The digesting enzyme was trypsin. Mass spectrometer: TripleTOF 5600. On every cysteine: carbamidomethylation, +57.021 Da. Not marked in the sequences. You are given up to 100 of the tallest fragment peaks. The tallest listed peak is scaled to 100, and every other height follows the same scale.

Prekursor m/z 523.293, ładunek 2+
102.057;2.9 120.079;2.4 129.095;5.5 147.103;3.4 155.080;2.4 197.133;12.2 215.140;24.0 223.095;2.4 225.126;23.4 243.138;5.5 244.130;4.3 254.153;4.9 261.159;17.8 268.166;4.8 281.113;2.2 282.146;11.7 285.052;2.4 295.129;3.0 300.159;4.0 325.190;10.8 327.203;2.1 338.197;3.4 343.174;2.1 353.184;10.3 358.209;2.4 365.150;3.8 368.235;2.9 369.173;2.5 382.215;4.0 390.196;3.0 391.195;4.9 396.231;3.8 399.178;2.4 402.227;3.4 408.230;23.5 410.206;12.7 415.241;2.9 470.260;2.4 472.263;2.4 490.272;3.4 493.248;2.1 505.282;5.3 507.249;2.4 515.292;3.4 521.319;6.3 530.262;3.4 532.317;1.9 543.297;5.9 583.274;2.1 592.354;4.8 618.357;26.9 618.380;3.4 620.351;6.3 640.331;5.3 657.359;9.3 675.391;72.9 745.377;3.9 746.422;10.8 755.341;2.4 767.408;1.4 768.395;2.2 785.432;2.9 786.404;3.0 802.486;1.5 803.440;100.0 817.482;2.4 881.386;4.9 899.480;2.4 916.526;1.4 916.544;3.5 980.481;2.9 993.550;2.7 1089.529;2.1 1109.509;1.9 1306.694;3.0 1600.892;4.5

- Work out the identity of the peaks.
  y2 +NK at 261.159; y3 +F at 408.230; y4 +L at 521.319; y5 +P at 618.357; y6 +G at 675.391; y6²⁺ at 338.197; y7 +A at 746.422; y8 +G at 803.440; y8²⁺ at 402.227; y9 +L at 916.526; b2 +EL at 243.138; b3 +G at 300.159; b8 at 785.432; b9 +N at 899.480; y2-NH3 at 244.130; y3-NH3 at 391.195; y8-NH3 at 786.404; b2-H2O at 225.126; b3-H2O at 282.146; b4-H2O at 353.184; b5-H2O at 410.206; b6-H2O at 507.249; b7-H2O at 620.351; b8-H2O at 767.408; a1 at 102.057; a2 at 215.140; int GPLF at 415.241; int PLFN at 472.263; Imm-F at 120.079

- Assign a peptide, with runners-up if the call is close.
  - ELGAGPLFNK, secure, 99%

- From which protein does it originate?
  (thale cress) hypothetical protein (AN1_LOCUS26742, A0A654GF01), residues 490 to 499 (other genes whose proteins hold it: 2).

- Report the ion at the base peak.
  m/z 803.440: y8, the last 8 residues (GAGPLFNK), charge 1+.

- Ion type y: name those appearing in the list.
  y2, y3, y4, y5, y6, y7, y8 and y9.